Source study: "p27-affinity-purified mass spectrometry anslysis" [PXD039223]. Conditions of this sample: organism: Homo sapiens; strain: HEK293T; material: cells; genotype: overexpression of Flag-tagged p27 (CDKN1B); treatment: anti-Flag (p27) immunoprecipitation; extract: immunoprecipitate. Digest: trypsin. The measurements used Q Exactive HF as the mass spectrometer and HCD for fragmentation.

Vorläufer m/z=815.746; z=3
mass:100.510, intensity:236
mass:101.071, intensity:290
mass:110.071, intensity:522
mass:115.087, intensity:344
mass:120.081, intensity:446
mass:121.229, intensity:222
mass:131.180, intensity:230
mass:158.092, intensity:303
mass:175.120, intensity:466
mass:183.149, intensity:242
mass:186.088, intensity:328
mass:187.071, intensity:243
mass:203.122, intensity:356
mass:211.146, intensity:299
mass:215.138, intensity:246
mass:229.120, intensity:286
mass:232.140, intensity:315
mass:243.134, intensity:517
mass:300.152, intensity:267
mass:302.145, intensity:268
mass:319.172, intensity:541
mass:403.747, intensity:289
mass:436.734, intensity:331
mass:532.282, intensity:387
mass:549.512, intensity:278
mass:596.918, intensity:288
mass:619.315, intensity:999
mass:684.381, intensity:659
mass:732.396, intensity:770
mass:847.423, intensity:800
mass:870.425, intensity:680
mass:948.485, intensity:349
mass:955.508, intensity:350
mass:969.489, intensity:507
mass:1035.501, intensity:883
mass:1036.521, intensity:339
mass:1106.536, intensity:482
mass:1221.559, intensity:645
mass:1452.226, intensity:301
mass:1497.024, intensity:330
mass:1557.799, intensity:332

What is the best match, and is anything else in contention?
LEGQQVTGGVAAIDASTDISNVSGR (99%)

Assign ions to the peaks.
175.120 → y1
232.140 → y2
319.172 → y3
532.282 → y5
619.315 → y6
732.396 → y7
847.423 → y8
948.485 → y9
1035.501 → y10
1106.536 → y11
1221.559 → y12
243.134 → b2
300.152 → b3
870.425 → b9
969.489 → b10
158.092 → y1-NH3
302.145 → y3-NH3
1557.799 → y16-H2O
215.138 → a2
186.088 → GQ internal
187.071 → EG internal
101.071 → Imm-Q

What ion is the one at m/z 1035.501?
The annotation at m/z 1035.501 is y10, which stands for the last 10 residues (STDISNVSGR), charge 1+.

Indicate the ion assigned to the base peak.
m/z 619.315 represents y6, namely the last 6 residues (SNVSGR), charge 1+.

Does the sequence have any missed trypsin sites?
None.

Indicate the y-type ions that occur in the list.
y1, y2, y3, y5, y6, y7, y8, y9, y10, y11 and y12.